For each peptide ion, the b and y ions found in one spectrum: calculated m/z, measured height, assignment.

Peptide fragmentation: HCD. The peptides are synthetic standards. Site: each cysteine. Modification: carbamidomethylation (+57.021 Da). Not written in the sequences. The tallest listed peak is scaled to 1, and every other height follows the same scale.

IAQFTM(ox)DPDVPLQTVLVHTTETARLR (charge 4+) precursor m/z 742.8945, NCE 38
mass = 175.119 | y = 1.00 | annotation = y1
mass = 185.128 | y = 0.41 | annotation = b2
mass = 288.203 | y = 0.16 | annotation = y2
mass = 313.187 | y = 0.41 | annotation = b3
mass = 460.255 | y = 0.07 | annotation = b4
mass = 542.797 | y = 0.34 | annotation = y9++
mass = 592.331 | y = 0.27 | annotation = y10++
mass = 616.389 | y = 0.13 | annotation = y5
mass = 648.873 | y = 0.34 | annotation = y11++
mass = 698.407 | y = 0.21 | annotation = y12++
mass = 708.339 | y = 0.09 | annotation = b6
mass = 748.931 | y = 0.34 | annotation = y13++
mass = 812.960 | y = 0.37 | annotation = y14++
mass = 823.365 | y = 0.08 | annotation = b7
mass = 846.479 | y = 0.15 | annotation = y7
mass = 869.502 | y = 0.19 | annotation = y15++
mass = 918.029 | y = 0.46 | annotation = y16++
mass = 947.527 | y = 0.20 | annotation = y8
mass = 967.563 | y = 0.10 | annotation = y17++
mass = 1084.586 | y = 0.22 | annotation = y9
mass = 1183.654 | y = 0.10 | annotation = y10
mass = 1296.738 | y = 0.08 | annotation = y11

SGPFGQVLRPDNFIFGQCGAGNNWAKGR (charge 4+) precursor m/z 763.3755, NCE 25
mass = 145.061 | y = 0.09 | annotation = b2
mass = 175.119 | y = 0.04 | annotation = y1
mass = 232.140 | y = 0.15 | annotation = y2
mass = 242.114 | y = 0.27 | annotation = b3
mass = 360.235 | y = 0.07 | annotation = y3
mass = 389.182 | y = 0.09 | annotation = b4
mass = 431.272 | y = 0.10 | annotation = y4
mass = 446.203 | y = 0.11 | annotation = b5
mass = 451.733 | y = 0.08 | annotation = y8++
mass = 471.761 | y = 0.06 | annotation = b9++
mass = 487.252 | y = 0.03 | annotation = y9++
mass = 508.237 | y = 0.05 | annotation = y14+++
mass = 515.763 | y = 0.09 | annotation = y10++
mass = 545.932 | y = 0.03 | annotation = y15+++
mass = 574.262 | y = 0.06 | annotation = b6
mass = 577.801 | y = 0.02 | annotation = b11++
mass = 595.778 | y = 0.19 | annotation = y11++
mass = 617.352 | y = 0.05 | annotation = y5
mass = 634.823 | y = 0.05 | annotation = b12++
mass = 659.807 | y = 0.08 | annotation = y12++
mass = 673.330 | y = 0.08 | annotation = b7
mass = 688.318 | y = 0.33 | annotation = y13++
mass = 703.662 | y = 0.02 | annotation = y19+++
mass = 708.357 | y = 0.18 | annotation = b13++
mass = 731.395 | y = 0.07 | annotation = y6
mass = 755.696 | y = 0.19 | annotation = y20+++
mass = 761.852 | y = 0.66 | annotation = y14++
mass = 764.899 | y = 0.14 | annotation = b14++
mass = 786.414 | y = 0.06 | annotation = b8
mass = 793.391 | y = 0.32 | annotation = y21+++
mass = 818.394 | y = 0.17 | annotation = y15++
mass = 826.413 | y = 0.32 | annotation = y22+++
mass = 838.433 | y = 0.04 | annotation = b15++
mass = 845.438 | y = 0.06 | annotation = y7
mass = 869.100 | y = 0.23 | annotation = y23+++
mass = 888.107 | y = 1.00 | annotation = y24+++
mass = 891.928 | y = 0.04 | annotation = y16++
mass = 902.459 | y = 0.19 | annotation = y8
mass = 937.130 | y = 0.40 | annotation = y25+++
mass = 940.454 | y = 0.04 | annotation = b26+++
mass = 942.516 | y = 0.09 | annotation = b9
mass = 948.950 | y = 0.06 | annotation = y17++
mass = 959.461 | y = 0.02 | annotation = b27+++
mass = 969.480 | y = 0.15 | annotation = y26+++
mass = 973.496 | y = 0.06 | annotation = y9
mass = 988.488 | y = 0.04 | annotation = y27+++
mass = 1030.518 | y = 0.16 | annotation = y10
mass = 1039.499 | y = 0.02 | annotation = b19++
mass = 1054.990 | y = 0.14 | annotation = y19++
mass = 1190.548 | y = 0.10 | annotation = y11
mass = 1375.628 | y = 0.03 | annotation = y13
mass = 1415.707 | y = 0.03 | annotation = b13
mass = 1522.697 | y = 0.03 | annotation = y14
mass = 1528.791 | y = 0.02 | annotation = b14

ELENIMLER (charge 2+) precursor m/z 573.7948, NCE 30
mass = 175.119 | y = 0.14 | annotation = y1
mass = 243.134 | y = 0.14 | annotation = b2
mass = 304.162 | y = 0.18 | annotation = y2
mass = 372.177 | y = 0.04 | annotation = b3
mass = 417.246 | y = 0.38 | annotation = y3
mass = 486.219 | y = 0.03 | annotation = b4
mass = 548.286 | y = 1.00 | annotation = y4
mass = 599.304 | y = 0.03 | annotation = b5
mass = 661.370 | y = 0.32 | annotation = y5
mass = 775.413 | y = 0.47 | annotation = y6
mass = 904.456 | y = 0.60 | annotation = y7
mass = 1017.540 | y = 0.01 | annotation = y8

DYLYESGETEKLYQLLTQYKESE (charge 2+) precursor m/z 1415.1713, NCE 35
mass = 148.060 | y = 0.03 | annotation = y1
mass = 235.092 | y = 0.02 | annotation = y2
mass = 279.098 | y = 1.00 | annotation = b2
mass = 364.135 | y = 0.03 | annotation = y3
mass = 392.182 | y = 1.00 | annotation = b3
mass = 492.230 | y = 0.73 | annotation = y4
mass = 555.245 | y = 0.19 | annotation = b4
mass = 655.293 | y = 0.49 | annotation = y5
mass = 684.288 | y = 0.13 | annotation = b5
mass = 714.830 | y = 0.01 | annotation = b12++
mass = 771.320 | y = 0.05 | annotation = b6
mass = 783.352 | y = 0.15 | annotation = y6
mass = 828.341 | y = 0.03 | annotation = b7
mass = 884.400 | y = 0.29 | annotation = y7
mass = 916.933 | y = 0.04 | annotation = b15++
mass = 936.983 | y = 0.01 | annotation = y15++
mass = 957.384 | y = 0.05 | annotation = b8
mass = 973.475 | y = 0.01 | annotation = b16++
mass = 997.484 | y = 0.13 | annotation = y8
mass = 1001.504 | y = 0.01 | annotation = y16++
mass = 1023.999 | y = 0.01 | annotation = b17++
mass = 1030.015 | y = 0.02 | annotation = y17++
mass = 1058.431 | y = 0.03 | annotation = b9
mass = 1073.531 | y = 0.05 | annotation = y18++
mass = 1110.568 | y = 0.08 | annotation = y9
mass = 1138.052 | y = 0.03 | annotation = y19++
mass = 1187.474 | y = 0.02 | annotation = b10
mass = 1219.584 | y = 0.05 | annotation = y20++
mass = 1238.626 | y = 0.04 | annotation = y10
mass = 1276.126 | y = 0.03 | annotation = y21++
mass = 1298.129 | y = 0.08 | annotation = b21++
mass = 1341.645 | y = 0.02 | annotation = b22++
mass = 1357.658 | y = 0.02 | annotation = y22++
mass = 1401.690 | y = 0.02 | annotation = y11
mass = 1428.653 | y = 0.02 | annotation = b12

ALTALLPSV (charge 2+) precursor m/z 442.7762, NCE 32
mass = 118.086 | y = 0.33 | annotation = y1
mass = 185.128 | y = 0.33 | annotation = b2
mass = 205.118 | y = 0.29 | annotation = y2
mass = 286.176 | y = 0.41 | annotation = b3
mass = 302.171 | y = 1.00 | annotation = y3
mass = 357.213 | y = 0.26 | annotation = b4

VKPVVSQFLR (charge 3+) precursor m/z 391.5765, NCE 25
mass = 175.119 | y = 0.18 | annotation = y1
mass = 212.650 | y = 0.01 | annotation = b4++
mass = 218.139 | y = 0.06 | annotation = y3++
mass = 228.171 | y = 0.10 | annotation = b2
mass = 262.184 | y = 0.03 | annotation = b5++
mass = 282.169 | y = 0.02 | annotation = y4++
mass = 288.203 | y = 0.26 | annotation = y2
mass = 305.700 | y = 0.02 | annotation = b6++
mass = 325.223 | y = 0.05 | annotation = b3
mass = 325.685 | y = 0.07 | annotation = y5++
mass = 369.729 | y = 0.01 | annotation = b7++
mass = 375.219 | y = 0.01 | annotation = y6++
mass = 424.292 | y = 0.23 | annotation = b4
mass = 435.271 | y = 1.00 | annotation = y3
mass = 443.263 | y = 0.01 | annotation = b8++
mass = 473.279 | y = 0.16 | annotation = y8++
mass = 523.360 | y = 0.08 | annotation = b5
mass = 537.327 | y = 0.12 | annotation = y9++
mass = 563.330 | y = 0.38 | annotation = y4
mass = 610.392 | y = 0.02 | annotation = b6
mass = 650.362 | y = 0.66 | annotation = y5
mass = 738.451 | y = 0.03 | annotation = b7
mass = 749.430 | y = 0.18 | annotation = y6
mass = 848.499 | y = 0.04 | annotation = y7
mass = 885.519 | y = 0.01 | annotation = b8
mass = 945.552 | y = 0.01 | annotation = y8

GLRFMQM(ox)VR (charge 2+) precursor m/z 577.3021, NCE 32
mass = 171.113 | y = 0.24 | annotation = b2
mass = 175.119 | y = 1.00 | annotation = y1
mass = 274.187 | y = 0.18 | annotation = y2
mass = 327.214 | y = 0.31 | annotation = b3
mass = 367.194 | y = 0.09 | annotation = b6++
mass = 440.712 | y = 0.09 | annotation = b7++
mass = 492.249 | y = 0.10 | annotation = y7++
mass = 549.281 | y = 0.22 | annotation = y4
mass = 605.323 | y = 0.11 | annotation = b5
mass = 680.322 | y = 0.23 | annotation = y5
mass = 733.381 | y = 0.24 | annotation = b6
mass = 827.390 | y = 0.26 | annotation = y6
mass = 979.485 | y = 0.16 | annotation = b8

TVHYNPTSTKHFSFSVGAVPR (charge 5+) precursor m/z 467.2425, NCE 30
mass = 136.589 | y = 0.04 | annotation = y2++
mass = 175.119 | y = 0.28 | annotation = y1
mass = 186.124 | y = 0.02 | annotation = y3++
mass = 201.123 | y = 0.06 | annotation = b2
mass = 272.172 | y = 1.00 | annotation = y2
mass = 338.182 | y = 0.20 | annotation = b3
mass = 356.674 | y = 0.02 | annotation = b6++
mass = 371.240 | y = 0.19 | annotation = y3
mass = 407.198 | y = 0.05 | annotation = b7++
mass = 442.277 | y = 0.14 | annotation = y4
mass = 499.299 | y = 0.48 | annotation = y5
mass = 501.238 | y = 0.06 | annotation = b9++
mass = 501.246 | y = 0.06 | annotation = b4
mass = 578.946 | y = 0.02 | annotation = b15+++
mass = 615.289 | y = 0.23 | annotation = b5
mass = 707.349 | y = 0.02 | annotation = b12++
mass = 744.383 | y = 0.02 | annotation = y20+++
mass = 750.865 | y = 0.04 | annotation = b13++
mass = 824.399 | y = 0.01 | annotation = b14++
mass = 867.915 | y = 0.04 | annotation = b15++
mass = 945.960 | y = 0.01 | annotation = b17++

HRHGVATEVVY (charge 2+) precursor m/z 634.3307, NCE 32
mass = 182.081 | y = 0.11 | annotation = y1
mass = 281.150 | y = 0.09 | annotation = y2
mass = 294.162 | y = 0.07 | annotation = b5++
mass = 294.167 | y = 0.07 | annotation = b2
mass = 329.680 | y = 0.05 | annotation = b6++
mass = 380.204 | y = 0.09 | annotation = b7++
mass = 431.226 | y = 0.06 | annotation = b3
mass = 444.725 | y = 1.00 | annotation = b8++
mass = 494.260 | y = 0.53 | annotation = b9++
mass = 543.794 | y = 0.10 | annotation = b10++
mass = 587.316 | y = 0.06 | annotation = b5
mass = 658.353 | y = 0.05 | annotation = b6
mass = 759.401 | y = 0.03 | annotation = b7
mass = 888.443 | y = 0.32 | annotation = b8
mass = 987.512 | y = 0.18 | annotation = b9
mass = 1086.580 | y = 0.03 | annotation = b10

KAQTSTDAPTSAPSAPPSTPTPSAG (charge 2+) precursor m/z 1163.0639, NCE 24
mass = 331.161 | y = 0.25 | annotation = y4
mass = 529.262 | y = 0.34 | annotation = y6
mass = 617.325 | y = 0.02 | annotation = b6
mass = 630.309 | y = 0.06 | annotation = y7
mass = 732.352 | y = 0.08 | annotation = b7
mass = 803.389 | y = 0.19 | annotation = b8
mass = 814.394 | y = 0.06 | annotation = y9
mass = 898.937 | y = 0.03 | annotation = b19++
mass = 911.447 | y = 1.00 | annotation = y10
mass = 982.484 | y = 0.07 | annotation = y11
mass = 997.987 | y = 0.09 | annotation = b21++
mass = 1001.490 | y = 0.04 | annotation = b10
mass = 1046.513 | y = 0.01 | annotation = b22++
mass = 1069.516 | y = 0.01 | annotation = y12
mass = 1088.522 | y = 0.05 | annotation = b11
mass = 1090.029 | y = 0.04 | annotation = b23++
mass = 1125.548 | y = 0.08 | annotation = b24++
mass = 1159.559 | y = 0.40 | annotation = b12
mass = 1166.569 | y = 0.36 | annotation = y13
mass = 1237.606 | y = 0.04 | annotation = y14
mass = 1256.612 | y = 0.01 | annotation = b13
mass = 1324.638 | y = 0.02 | annotation = y15
mass = 1343.644 | y = 0.03 | annotation = b14
mass = 1414.681 | y = 0.42 | annotation = b15
mass = 1511.734 | y = 0.01 | annotation = b16
mass = 1522.738 | y = 0.03 | annotation = y17
mass = 1593.776 | y = 0.01 | annotation = y18

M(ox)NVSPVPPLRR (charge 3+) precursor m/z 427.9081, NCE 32
mass = 175.119 | y = 0.22 | annotation = y1
mass = 262.086 | y = 0.22 | annotation = b2
mass = 271.182 | y = 0.07 | annotation = y4++
mass = 319.708 | y = 1.00 | annotation = y5++
mass = 361.154 | y = 0.12 | annotation = b3
mass = 369.243 | y = 0.05 | annotation = y6++
mass = 417.769 | y = 0.43 | annotation = y7++
mass = 444.304 | y = 0.01 | annotation = y3
mass = 448.186 | y = 0.03 | annotation = b4
mass = 461.285 | y = 0.83 | annotation = y8++
mass = 510.819 | y = 0.24 | annotation = y9++
mass = 541.357 | y = 0.14 | annotation = y4
mass = 567.841 | y = 0.14 | annotation = y10++
mass = 638.410 | y = 0.40 | annotation = y5
mass = 737.478 | y = 0.02 | annotation = y6
mass = 834.531 | y = 0.05 | annotation = y7
mass = 921.563 | y = 0.01 | annotation = y8

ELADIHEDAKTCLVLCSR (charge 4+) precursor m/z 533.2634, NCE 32
mass = 175.119 | y = 0.32 | annotation = y1
mass = 243.134 | y = 0.08 | annotation = b2
mass = 262.151 | y = 0.11 | annotation = y2
mass = 268.136 | y = 0.06 | annotation = y4++
mass = 422.182 | y = 0.49 | annotation = y3
mass = 454.228 | y = 0.03 | annotation = y7++
mass = 504.752 | y = 0.03 | annotation = y8++
mass = 530.257 | y = 0.47 | annotation = y13+++
mass = 535.266 | y = 1.00 | annotation = y4
mass = 567.952 | y = 0.16 | annotation = y14+++
mass = 568.799 | y = 0.05 | annotation = y9++
mass = 604.318 | y = 0.16 | annotation = y10++
mass = 606.294 | y = 0.19 | annotation = y15+++
mass = 629.973 | y = 0.32 | annotation = y16+++
mass = 634.334 | y = 0.53 | annotation = y5
mass = 661.831 | y = 0.08 | annotation = y11++
mass = 667.668 | y = 0.03 | annotation = y17+++
mass = 679.341 | y = 0.05 | annotation = b6
mass = 692.314 | y = 0.03 | annotation = b12++
mass = 726.353 | y = 0.28 | annotation = y12++
mass = 747.418 | y = 0.20 | annotation = y6
mass = 794.882 | y = 0.18 | annotation = y13++
mass = 851.424 | y = 0.03 | annotation = y14++
mass = 907.449 | y = 0.13 | annotation = y7
mass = 1008.497 | y = 0.14 | annotation = y8

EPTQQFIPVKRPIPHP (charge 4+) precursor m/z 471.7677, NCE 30
mass = 116.071 | y = 0.19 | annotation = y1
mass = 253.130 | y = 0.03 | annotation = y2
mass = 347.550 | y = 0.16 | annotation = y9+++
mass = 350.182 | y = 0.03 | annotation = y3
mass = 385.245 | y = 0.02 | annotation = y10+++
mass = 422.761 | y = 0.02 | annotation = y7++
mass = 456.209 | y = 0.02 | annotation = b4
mass = 472.295 | y = 0.47 | annotation = y8++
mass = 476.954 | y = 0.02 | annotation = y12+++
mass = 520.822 | y = 1.00 | annotation = y9++
mass = 577.364 | y = 0.07 | annotation = y10++
mass = 584.267 | y = 0.08 | annotation = b5
mass = 650.898 | y = 0.05 | annotation = y11++
mass = 714.927 | y = 0.07 | annotation = y12++
mass = 731.336 | y = 0.09 | annotation = b6